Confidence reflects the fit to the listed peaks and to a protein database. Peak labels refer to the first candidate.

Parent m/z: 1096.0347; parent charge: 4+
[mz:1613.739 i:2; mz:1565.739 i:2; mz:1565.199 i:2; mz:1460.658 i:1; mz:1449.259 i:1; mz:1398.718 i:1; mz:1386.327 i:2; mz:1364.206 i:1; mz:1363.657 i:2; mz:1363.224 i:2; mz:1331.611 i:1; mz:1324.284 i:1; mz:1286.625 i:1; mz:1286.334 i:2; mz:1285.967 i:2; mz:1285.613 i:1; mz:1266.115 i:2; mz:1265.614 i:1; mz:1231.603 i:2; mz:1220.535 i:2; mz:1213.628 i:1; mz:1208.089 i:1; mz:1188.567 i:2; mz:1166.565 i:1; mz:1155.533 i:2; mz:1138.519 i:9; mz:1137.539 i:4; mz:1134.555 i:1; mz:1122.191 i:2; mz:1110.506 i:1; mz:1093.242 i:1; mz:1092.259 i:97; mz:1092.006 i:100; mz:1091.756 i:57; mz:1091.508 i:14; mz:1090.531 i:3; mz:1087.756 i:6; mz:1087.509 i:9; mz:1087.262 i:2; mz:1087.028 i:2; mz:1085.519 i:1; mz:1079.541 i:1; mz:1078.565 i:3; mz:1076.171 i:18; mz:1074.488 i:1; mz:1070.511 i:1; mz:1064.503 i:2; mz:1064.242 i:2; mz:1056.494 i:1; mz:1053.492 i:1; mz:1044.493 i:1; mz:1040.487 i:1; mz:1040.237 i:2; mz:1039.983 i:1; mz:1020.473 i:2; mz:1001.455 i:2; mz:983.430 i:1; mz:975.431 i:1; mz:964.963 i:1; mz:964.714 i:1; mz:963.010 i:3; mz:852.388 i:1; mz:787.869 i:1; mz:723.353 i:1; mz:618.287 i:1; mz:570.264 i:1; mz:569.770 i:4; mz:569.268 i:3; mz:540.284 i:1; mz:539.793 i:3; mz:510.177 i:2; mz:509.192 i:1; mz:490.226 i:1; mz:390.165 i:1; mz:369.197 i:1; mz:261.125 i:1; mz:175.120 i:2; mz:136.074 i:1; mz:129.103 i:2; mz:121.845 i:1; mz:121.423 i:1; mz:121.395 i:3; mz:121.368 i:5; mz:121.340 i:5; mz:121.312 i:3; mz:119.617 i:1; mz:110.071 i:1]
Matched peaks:
* 110.071 = immonium H
* 136.074 = immonium Y
* 175.120 = y1
* 369.197 = y3
* 509.192 = b5-18
* 510.177 = b5-17
* 539.793 = y10^2+
* 569.268 = b10-18^2+
* 569.770 = b10-17^2+
* 618.287 = b11-17^2+
* 723.353 = b13-17^2+
* 787.869 = b14-17^2+
* 852.388 = b15-17^2+
* 963.010 = y17^2+
* 975.431 = b17-17^2+
* 1001.455 = b9-17
* 1076.171 = y28^3+
* 1078.565 = y10
* 1091.508 = precursor-18^4+
* 1091.756 = precursor-17^4+
* 1092.006 = precursor-17^4+ isotope
* 1092.259 = precursor-17^4+ 2nd isotope
* 1134.555 = y20^2+
* 1137.539 = b10-18
* 1138.519 = b10-17
* 1155.533 = b10
* 1188.567 = y31^3+
* 1208.089 = y21^2+
* 1220.535 = b21-17^2+
* 1265.614 = y22^2+
* 1266.115 = y22^2+ isotope
* 1285.613 = y33^3+
* 1331.611 = b12-18
* 1613.739 = y28^2+
Leading candidate: QPGEDYKTVHPPLEEMDFVEDYARDLVEPLNGAKEGHR
Probability: 90%
Close rivals: n/a
Mods: none; Elemental formula: C192H290N52O64S; Error: +7.8 ppm; Matched intensity: 77%; Backbone bonds with an ion: 10 of 37; Source protein: Methyl-coenzyme M reductase subunit gamma (mcrG, Q6LWZ6); Organism: Methanococcus maripaludis; Order taken from the database: Q1-D5, Y6-K7, T8-H10, P11-M16, V19-D21, Y22-E28, P29-E35, G36-H37

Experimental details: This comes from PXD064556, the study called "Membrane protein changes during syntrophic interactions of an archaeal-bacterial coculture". Species listed for the study: Nitratidesulfovibrio vulgaris str. Hildenborough and Methanococcus maripaludis S2. Recorded for this sample: treatment: monoculture; material: whole cells; medium: CCMA medium, anaerobic, 37 °C; time: stationary phase. Cleavage enzyme: trypsin. Measured on Orbitrap Exploris 480 (HCD).